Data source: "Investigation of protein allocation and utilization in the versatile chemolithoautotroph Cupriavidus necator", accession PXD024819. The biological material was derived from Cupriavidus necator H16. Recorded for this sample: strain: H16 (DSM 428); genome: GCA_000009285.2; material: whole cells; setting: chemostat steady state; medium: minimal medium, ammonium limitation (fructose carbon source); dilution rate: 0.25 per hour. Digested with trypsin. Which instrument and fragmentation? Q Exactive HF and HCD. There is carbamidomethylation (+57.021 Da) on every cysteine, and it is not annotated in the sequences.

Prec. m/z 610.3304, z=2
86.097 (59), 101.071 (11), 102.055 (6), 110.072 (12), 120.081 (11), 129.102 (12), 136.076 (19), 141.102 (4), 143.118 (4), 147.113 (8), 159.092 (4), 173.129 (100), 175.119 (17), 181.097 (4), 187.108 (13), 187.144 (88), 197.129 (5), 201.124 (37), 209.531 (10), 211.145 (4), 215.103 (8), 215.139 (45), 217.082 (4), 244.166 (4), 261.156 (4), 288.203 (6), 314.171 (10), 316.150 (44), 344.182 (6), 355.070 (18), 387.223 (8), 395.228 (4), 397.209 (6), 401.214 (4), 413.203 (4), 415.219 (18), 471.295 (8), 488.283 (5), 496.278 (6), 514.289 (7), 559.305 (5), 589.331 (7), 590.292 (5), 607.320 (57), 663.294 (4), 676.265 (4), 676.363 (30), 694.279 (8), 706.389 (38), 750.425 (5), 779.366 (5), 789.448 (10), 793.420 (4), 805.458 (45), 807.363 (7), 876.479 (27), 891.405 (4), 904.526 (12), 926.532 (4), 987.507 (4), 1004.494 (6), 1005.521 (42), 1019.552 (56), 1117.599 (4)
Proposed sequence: TLESLSTAELR
Chance of being right: 0.99
Next best: nothing close
Modified residues: none
Chemical formula: C51H90N14O20
Calculated mass: 1218.6456 Da
Share of listed intensity explained: 38%
Backbone bonds with an ion: 8 of 10
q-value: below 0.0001
Protein: Carbamoyl phosphate synthase large chain (carB2, Q0K8Y0)
Position in protein: 482-492
Protein's organism: Cupriavidus necator
Ions assigned: a2 187.14 | immonium L/I 86.10 | b2 215.14 | y9 1005.52 | y6 676.36 | y8 876.48 | int. TAEL 415.22 | y1 175.12 | int. AEL 314.17 | y7 789.45 | y5 589.33 | y2 288.20 | immonium E 102.06 | b3 344.18 | y4 488.28 | b2-H2O 197.13 | y9-H2O 987.51 | b4-H2O 413.20 | y7++ 395.23